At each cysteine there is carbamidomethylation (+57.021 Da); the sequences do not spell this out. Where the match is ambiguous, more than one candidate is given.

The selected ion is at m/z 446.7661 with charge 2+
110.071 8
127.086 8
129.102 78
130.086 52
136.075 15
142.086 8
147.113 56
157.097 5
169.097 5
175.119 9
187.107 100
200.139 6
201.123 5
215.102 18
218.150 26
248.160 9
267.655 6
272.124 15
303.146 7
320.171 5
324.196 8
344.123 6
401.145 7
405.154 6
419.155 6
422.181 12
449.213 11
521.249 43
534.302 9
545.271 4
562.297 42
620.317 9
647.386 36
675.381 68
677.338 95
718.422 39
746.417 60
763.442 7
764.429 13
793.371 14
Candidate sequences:
1) YRELLAK	confident, 99%
PTMs: none
Calculated mass: 891.5178 Da
Explained intensity: 55%
Protein's organism: Homo sapiens
Assignments:
  147.113 y1+
  218.150 y2+
  320.171 b2+
  449.213 b3+
  562.297 b4+
  675.381 b5+
  746.417 b6+
  129.102 y1-H2O+
  130.086 y1-NH3+
  200.139 y2-H2O+
  201.123 y2-NH3+
  303.146 b2-NH3+
  545.271 b4-NH3+
  534.302 a4+
  647.386 a5+
  718.422 a6+
  136.075 Imm-Y

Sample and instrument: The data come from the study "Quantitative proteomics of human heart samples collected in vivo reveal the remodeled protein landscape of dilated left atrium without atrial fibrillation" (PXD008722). Derived from Homo sapiens. The sample: material: right atrium biopsy; clinical group: mitral valve regurgitation; fraction: 3. Proteins were subjected to digestion with trypsin. The spectra come from Q Exactive, and fragmentation was by HCD.